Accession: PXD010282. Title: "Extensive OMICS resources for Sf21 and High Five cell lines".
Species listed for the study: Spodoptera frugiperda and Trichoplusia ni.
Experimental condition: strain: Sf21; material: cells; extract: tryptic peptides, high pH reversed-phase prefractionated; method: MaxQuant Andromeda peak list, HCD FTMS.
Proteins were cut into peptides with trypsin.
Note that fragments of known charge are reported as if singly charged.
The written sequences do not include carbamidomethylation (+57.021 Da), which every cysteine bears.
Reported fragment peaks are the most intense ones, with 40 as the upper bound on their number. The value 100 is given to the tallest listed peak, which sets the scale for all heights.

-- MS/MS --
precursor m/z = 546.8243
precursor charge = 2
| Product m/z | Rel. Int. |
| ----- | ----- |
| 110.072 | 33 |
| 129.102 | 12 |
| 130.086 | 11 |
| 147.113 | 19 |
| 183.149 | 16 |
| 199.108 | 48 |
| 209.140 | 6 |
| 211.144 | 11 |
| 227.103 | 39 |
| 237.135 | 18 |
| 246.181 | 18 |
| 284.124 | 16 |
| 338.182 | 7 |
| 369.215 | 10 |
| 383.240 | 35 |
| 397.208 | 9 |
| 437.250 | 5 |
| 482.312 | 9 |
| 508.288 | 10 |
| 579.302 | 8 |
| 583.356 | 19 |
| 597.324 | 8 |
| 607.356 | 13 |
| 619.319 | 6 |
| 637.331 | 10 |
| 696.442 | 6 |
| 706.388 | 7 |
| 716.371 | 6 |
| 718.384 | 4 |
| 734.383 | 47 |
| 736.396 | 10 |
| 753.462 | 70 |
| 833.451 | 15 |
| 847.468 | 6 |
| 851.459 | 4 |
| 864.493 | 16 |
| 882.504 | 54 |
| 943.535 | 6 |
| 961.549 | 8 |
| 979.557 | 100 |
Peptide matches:
1. IPEGLTVHVK, probability 0.99
Mods: none
Chemical formula: C50H85N13O14
Calculated monoisotopic mass: 1091.6339 Da
Explained intensity: 81%
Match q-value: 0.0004
Annotated peaks: 110.07 immonium H | 129.10 y1-H2O | 130.09 y1-NH3 | 147.11 y1 | 183.15 a2 | 199.11 internal PE-CO | 209.14 internal VH-CO | 211.14 b2 | 227.10 internal PE | 237.14 internal VH | 246.18 y2 | 284.12 internal PEG | 338.18 internal TVH | 369.22 a4 | 383.24 y3 | 397.21 b4 | 437.25 internal TVHV | 482.31 y4 | 583.36 y5 | 597.32 internal PEGLTV | 696.44 y6 | 753.46 y7 | 847.47 b8 | 864.49 y8-H2O | 882.50 y8 | 961.55 y9-H2O | 979.56 y9